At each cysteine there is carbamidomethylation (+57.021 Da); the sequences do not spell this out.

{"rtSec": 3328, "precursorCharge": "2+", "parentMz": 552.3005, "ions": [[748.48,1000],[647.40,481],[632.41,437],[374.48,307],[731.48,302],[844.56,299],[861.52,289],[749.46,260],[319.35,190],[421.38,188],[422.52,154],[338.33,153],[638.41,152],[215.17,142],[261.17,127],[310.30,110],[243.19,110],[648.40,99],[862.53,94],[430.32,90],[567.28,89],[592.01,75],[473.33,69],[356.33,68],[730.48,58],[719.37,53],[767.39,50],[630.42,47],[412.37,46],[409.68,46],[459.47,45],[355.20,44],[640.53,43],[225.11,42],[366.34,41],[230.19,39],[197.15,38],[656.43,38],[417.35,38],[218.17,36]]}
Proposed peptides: {"ELITQAETAK": 0.99}
Calculated mass: 1102.5870 Da; Precursor error: -0.5 ppm; Intensity explained: 68%; Bond coverage: 6 of 9; Protein: Serine--tRNA ligase (serS, Q6MRK1); Location: 47-56; Protein's organism: Bdellovibrio bacteriovorus; Residues whose order the peaks leave open: E1-L2, Q5-A6, A9-K10
Marked peaks:
215.17 → a2
218.17 → y2
225.11 → b2-H2O
243.19 → b2
319.35 → y3
338.33 → b3-H2O
356.33 → b3
430.32 → y4-H2O
567.28 → b5-H2O
630.42 → y6-NH3
638.41 → b6-H2O
647.40 → y6
648.40 → y6 isotope
656.43 → b6
730.48 → y7-H2O
731.48 → y7-NH3
748.48 → y7
749.46 → y7 isotope
767.39 → b7-H2O
844.56 → y8-NH3
861.52 → y8
862.53 → y8 isotope

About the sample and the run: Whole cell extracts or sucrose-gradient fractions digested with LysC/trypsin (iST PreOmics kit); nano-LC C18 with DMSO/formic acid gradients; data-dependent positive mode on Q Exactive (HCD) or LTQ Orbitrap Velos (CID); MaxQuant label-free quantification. Proteolytic enzyme: trypsin. The fragmentation method was CID. Fragments were measured at unit resolution, so match them within 0.5 m/z.